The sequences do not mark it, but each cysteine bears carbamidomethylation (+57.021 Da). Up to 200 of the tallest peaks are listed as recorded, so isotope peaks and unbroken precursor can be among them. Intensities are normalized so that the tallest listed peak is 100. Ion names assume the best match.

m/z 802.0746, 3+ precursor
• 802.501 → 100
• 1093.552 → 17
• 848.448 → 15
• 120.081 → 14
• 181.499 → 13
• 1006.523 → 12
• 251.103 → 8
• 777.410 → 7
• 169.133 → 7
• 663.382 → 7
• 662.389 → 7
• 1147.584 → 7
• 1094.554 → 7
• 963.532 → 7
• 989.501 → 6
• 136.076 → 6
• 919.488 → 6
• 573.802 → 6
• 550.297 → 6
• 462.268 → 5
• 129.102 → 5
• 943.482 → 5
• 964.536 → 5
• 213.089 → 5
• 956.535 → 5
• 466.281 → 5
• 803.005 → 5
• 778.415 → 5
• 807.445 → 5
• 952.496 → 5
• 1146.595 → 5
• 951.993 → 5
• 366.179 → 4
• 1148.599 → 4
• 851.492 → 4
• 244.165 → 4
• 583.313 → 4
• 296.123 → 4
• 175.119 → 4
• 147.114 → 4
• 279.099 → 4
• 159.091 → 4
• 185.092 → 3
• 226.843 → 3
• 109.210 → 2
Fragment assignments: 120.081 [immonium F] | 175.119 [y1] | 366.179 [b3] | 462.268 [y4] | 550.297 [b5] | 573.802 [b12-H2O²⁺] | 662.389 [y6] | 663.382 [b6] | 777.410 [y7] | 778.415 [y7 M+1] | 807.445 [b8] | 848.448 [y8] | 919.488 [y9] | 963.532 [b10] | 964.536 [b10 M+1] | 989.501 [y10-NH3] | 1006.523 [y10] | 1093.552 [y11] | 1094.554 [y11 M+1] | 1146.595 [b12-H2O] | 1147.584 [b12-NH3]
Match: DLHALLGSGVNSFSSAADTVSLSR (secure, 99%)
Modifications: none; Error: -0.4 ppm; Intensity explained: 42%; Source protein: Myb family DNA-binding domain-containing protein (TGME49_321450, S8FBK3); Location: 4169-4192; Stretches of unproven order: D1-H3, A4-L5, G7-S8, G9-V10, N11-F13, T19-V20, S21-S23

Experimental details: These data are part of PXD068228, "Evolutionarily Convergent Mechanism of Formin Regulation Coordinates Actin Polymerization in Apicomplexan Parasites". The specimen is from Toxoplasma gondii ME49. Recorded for this sample: strain: ME49; extract: in-gel tryptic digest. Peptides were generated by digestion with trypsin. Acquired on Orbitrap Eclipse.